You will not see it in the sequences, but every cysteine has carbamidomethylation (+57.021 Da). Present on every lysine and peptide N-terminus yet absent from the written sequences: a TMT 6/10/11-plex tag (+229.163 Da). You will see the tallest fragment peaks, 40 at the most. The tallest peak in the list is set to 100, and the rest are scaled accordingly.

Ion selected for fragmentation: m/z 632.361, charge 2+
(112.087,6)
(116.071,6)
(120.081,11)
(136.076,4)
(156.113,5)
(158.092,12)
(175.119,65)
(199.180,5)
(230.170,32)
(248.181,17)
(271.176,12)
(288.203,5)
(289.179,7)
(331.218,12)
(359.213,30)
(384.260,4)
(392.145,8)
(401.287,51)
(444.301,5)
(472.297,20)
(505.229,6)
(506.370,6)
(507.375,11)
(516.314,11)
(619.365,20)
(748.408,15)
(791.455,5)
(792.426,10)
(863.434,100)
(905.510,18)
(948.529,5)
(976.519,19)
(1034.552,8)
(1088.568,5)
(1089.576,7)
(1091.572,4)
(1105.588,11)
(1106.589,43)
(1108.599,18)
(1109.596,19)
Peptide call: ELFEDLLR [firm, 99%]
Mods: only the fixed ones; Elemental formula: C55[13C]4H95N12[15N]O17; Bonds covered: 7 of 7; Protein match: Spartin (SPART, Q8N0X7); Residues: 321-328; Neutral mass: 1262.707 Da; Residues the ladder does not order: none
Identified fragments:
| m/z | ion |
|---|---|
| 112.087 | R-NH3 immonium |
| 120.081 | F immonium |
| 158.092 | y1-NH3+ |
| 175.119 | y1+ |
| 230.170 | whole tag |
| 271.176 | y2-NH3+ |
| 288.203 | y2+ |
| 331.218 | a1+ |
| 359.213 | b1+ |
| 384.260 | y3-NH3+ |
| 392.145 | internal FED |
| 401.287 | y3+ |
| 444.301 | a2+ |
| 472.297 | b2+ |
| 505.229 | internal LFED |
| 516.314 | y4+ |
| 619.365 | b3+ |
| 748.408 | b4+ |
| 792.426 | y6+ |
| 863.434 | b5+ |
| 905.510 | y7+ |
| 948.529 | a6+ |
| 976.519 | b6+ |

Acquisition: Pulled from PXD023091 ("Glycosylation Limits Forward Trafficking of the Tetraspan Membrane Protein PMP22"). organism=Homo sapiens. The sample: strain: HEK293; material: cell lysate; treatment: anti-myc co-immunoprecipitation (PMP22 bait); extract: anti-myc immunoprecipitate; method: TMT 6-plex, MudPIT LC-MS/MS. Proteolytic enzyme: trypsin. Tandem mass spectra were obtained by HCD.